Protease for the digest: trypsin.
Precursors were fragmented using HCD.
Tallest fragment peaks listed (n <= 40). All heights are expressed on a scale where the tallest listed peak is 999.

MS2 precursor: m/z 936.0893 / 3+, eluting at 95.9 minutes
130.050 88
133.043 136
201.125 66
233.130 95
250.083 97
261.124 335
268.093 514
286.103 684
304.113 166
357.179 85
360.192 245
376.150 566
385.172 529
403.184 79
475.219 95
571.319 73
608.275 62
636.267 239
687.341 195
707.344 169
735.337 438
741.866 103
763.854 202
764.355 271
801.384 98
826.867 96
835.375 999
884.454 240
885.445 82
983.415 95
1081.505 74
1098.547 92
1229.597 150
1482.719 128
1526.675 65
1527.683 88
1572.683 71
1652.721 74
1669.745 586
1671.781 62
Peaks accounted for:
- 687.341: y6
- 801.384: y7
- 1572.683: y15
- 1669.745: y16
- 835.375: y16 2+
- 130.050: b1
- 304.113: b3
- 403.184: b4
- 1652.721: y16-NH3
- 826.867: y16-NH3 2+
- 286.103: b3-H2O
- 385.172: b4-H2O
- 233.130: internal PY-CO
- 261.124: internal PY
- 360.192: internal VPY
- 376.150: internal PYD
- 475.219: internal VPYD
- 636.267: internal PYDPY
- 735.337: internal PYDPYV
Ranked matches: {"(+42.01)-SSSVPYDPYVPPEESNSGANPNSQNK": "good, 90%"}
Chemical formula: C119H176N32O47
Calculated monoisotopic mass: 2805.2366 Da
Error: +3.4 ppm
Explained intensity: 67%